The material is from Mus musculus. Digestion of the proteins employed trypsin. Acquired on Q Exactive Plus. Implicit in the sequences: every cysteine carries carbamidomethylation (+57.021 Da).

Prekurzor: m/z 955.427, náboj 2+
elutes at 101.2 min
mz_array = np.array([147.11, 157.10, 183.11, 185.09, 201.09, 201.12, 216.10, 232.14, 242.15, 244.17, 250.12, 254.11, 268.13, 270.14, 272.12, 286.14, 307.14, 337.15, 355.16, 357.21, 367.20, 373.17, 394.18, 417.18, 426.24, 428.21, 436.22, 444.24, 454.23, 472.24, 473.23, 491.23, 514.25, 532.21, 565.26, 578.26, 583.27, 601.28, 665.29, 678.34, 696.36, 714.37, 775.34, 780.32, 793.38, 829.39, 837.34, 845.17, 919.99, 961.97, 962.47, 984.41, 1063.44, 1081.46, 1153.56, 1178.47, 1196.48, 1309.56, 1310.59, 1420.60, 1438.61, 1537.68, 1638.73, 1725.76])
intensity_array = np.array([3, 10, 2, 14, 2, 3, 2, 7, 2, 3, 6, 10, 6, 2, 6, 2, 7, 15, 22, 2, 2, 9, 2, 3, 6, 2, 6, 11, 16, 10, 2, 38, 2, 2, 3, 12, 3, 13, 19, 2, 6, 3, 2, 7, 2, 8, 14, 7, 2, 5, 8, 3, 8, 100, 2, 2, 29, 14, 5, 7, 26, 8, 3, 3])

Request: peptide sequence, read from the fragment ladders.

Neutral precursor mass: 1908.839 Da, from m/z 955.427 at charge 2+.

y series (read from the C-terminus; start 19.018, water plus a proton):
y1 147.11: +128.09 = K
y2 307.14: +160.03 = C(+57.02)
y3 394.18: +87.04 = S
y4 491.23: +97.05 = P
y5 578.26: +87.03 = S
y6 665.29: +87.03 = S
y7 780.32: +115.03 = D
y8 837.34: +57.02 = G
y9 984.41: +147.07 = F
y10 1081.46: +97.05 = P
y11 1196.48: +115.02 = D
y12 1309.56: +113.08 = L/I
y13 1438.61: +129.05 = E
y14 1537.68: +99.07 = V
y15 1638.73: +101.05 = T
y16 1725.76: +87.03 = S
Final y -> MH+: 184.09 = a gap consistent with P + S

The b series goes from the N-terminus, and its starting value is a proton (1.007):
b2 185.09: +184.08 = a gap consistent with P + S
b3 272.12: +87.03 = S
b4 373.17: +101.05 = T
b5 472.24: +99.07 = V
b6 601.28: +129.04 = E
b7 714.37: +113.09 = L/I
b8 829.39: +115.02 = D

Putting the steps together: <gap 184.08>STVELDPFGDSSPSCK. This is not a full sequence. L = Leu or Ile.

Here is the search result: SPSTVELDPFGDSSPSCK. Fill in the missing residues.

- SP: calculated 184.085, observed 184.08
The whole peptide comes to 1908.841 Da, against 1908.839 measured.

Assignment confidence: very strong, 99%
Assigned peaks: y1 = 147.11, a2 = 157.10, internal-TV-H2O = 183.11, b2 = 185.09, internal-TV = 201.12, b3-H2O = 254.11, internal-PST-H2O = 268.13, b3 = 272.12, internal-PST = 286.14, y2 = 307.14, b4-H2O = 355.16, b4 = 373.17, y3 = 394.18, internal-DPFG = 417.18, a5 = 444.24, b5-H2O = 454.23, b5 = 472.24, y4 = 491.23, internal-PSTVE = 514.25, y5 = 578.26, b6-H2O = 583.27, b6 = 601.28, y6 = 665.29, b7-H2O = 696.36, b7 = 714.37, y7 = 780.32, b8 = 829.39, y8 = 837.34, y9 = 984.41, y10-H2O = 1063.44, y10 = 1081.46, y11-H2O = 1178.47, y11 = 1196.48, y12 = 1309.56, y13-H2O = 1420.60, y13 = 1438.61, y14 = 1537.68, y15 = 1638.73, y16 = 1725.76